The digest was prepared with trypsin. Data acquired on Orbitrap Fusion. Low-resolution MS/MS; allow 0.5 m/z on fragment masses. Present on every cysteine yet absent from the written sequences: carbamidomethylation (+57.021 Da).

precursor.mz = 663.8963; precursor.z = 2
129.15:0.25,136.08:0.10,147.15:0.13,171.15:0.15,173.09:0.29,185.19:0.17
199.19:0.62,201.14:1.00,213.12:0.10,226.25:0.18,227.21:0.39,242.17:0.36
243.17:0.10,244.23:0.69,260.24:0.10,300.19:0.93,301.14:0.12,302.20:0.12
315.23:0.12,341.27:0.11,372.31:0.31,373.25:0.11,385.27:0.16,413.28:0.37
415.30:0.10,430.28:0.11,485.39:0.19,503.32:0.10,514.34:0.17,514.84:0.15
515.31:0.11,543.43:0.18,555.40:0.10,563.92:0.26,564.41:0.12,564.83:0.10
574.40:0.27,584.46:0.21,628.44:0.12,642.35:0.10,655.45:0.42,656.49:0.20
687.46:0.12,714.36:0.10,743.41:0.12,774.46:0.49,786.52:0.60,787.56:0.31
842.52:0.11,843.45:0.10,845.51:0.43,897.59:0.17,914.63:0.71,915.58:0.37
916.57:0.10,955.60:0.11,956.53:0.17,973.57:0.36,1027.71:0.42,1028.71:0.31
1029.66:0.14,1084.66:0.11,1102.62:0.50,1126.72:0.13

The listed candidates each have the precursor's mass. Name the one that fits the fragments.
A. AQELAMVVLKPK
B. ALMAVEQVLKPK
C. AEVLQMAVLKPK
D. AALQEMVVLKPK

C, that is, AEVLQMAVLKPK.

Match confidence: confident
Ion assignments:
147.15: y1
244.23: y2
372.31: y3
485.39: y4
584.46: y5
655.45: y6
786.52: y7
914.63: y8
1027.71: y9
514.34: y9++
1126.72: y10
563.92: y10++
628.44: y11++
201.14: b2
300.19: b3
413.28: b4
743.41: b7
842.52: b8
955.60: b9
129.15: y1-H2O
226.25: y2-H2O
227.21: y2-NH3
897.59: y8-NH3
173.09: a2
385.27: a4
373.25: y3 13C
656.49: y6 13C
787.56: y7 13C
915.58: y8 13C
1028.71: y9 13C